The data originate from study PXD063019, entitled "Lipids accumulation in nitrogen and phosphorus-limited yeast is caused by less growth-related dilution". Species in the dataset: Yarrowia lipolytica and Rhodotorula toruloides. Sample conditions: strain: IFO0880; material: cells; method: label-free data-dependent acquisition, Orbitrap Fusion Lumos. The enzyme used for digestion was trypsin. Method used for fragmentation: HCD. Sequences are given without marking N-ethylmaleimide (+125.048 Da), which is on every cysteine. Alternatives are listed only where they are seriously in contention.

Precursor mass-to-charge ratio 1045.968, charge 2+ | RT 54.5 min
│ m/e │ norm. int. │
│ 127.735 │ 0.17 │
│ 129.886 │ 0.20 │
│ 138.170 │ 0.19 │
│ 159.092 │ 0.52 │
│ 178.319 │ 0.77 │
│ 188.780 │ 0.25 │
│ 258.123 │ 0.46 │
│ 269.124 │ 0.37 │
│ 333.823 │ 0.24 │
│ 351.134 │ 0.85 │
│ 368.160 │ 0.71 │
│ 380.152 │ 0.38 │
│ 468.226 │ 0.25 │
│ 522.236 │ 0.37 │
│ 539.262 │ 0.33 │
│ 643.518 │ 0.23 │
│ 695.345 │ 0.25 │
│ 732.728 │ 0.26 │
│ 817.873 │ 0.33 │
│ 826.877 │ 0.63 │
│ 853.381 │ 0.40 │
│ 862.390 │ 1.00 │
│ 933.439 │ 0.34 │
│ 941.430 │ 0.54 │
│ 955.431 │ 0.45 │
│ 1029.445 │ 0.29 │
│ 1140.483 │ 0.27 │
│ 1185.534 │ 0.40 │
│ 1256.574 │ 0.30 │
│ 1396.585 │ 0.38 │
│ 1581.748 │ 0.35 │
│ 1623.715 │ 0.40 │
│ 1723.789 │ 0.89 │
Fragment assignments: 368.160 = y2; 1140.483 = y9; 1396.585 = y12; 1623.715 = y15; 269.124 = b3; 468.226 = b6; 539.262 = b7; 695.345 = b9; 826.877 = b18++; 1723.789 = b19; 862.390 = b19++; 955.431 = b20++; 380.152 = b5-NH3; 522.236 = b7-NH3; 933.439 = b12-H2O; 817.873 = b18-H2O++; 853.381 = b19-H2O++; 258.123 = internal AW; 159.092 = imm(W)
Proposed peptide: GPNGAAAGVGAQHSQDYAAWY
Assignment confidence: highly likely, 90%
Molecular formula: C92H127N27O30
Calculated monoisotopic mass: 2089.9242 Da
Intensity explained: 63%
Backbone bonds with an ion: 8 of 20
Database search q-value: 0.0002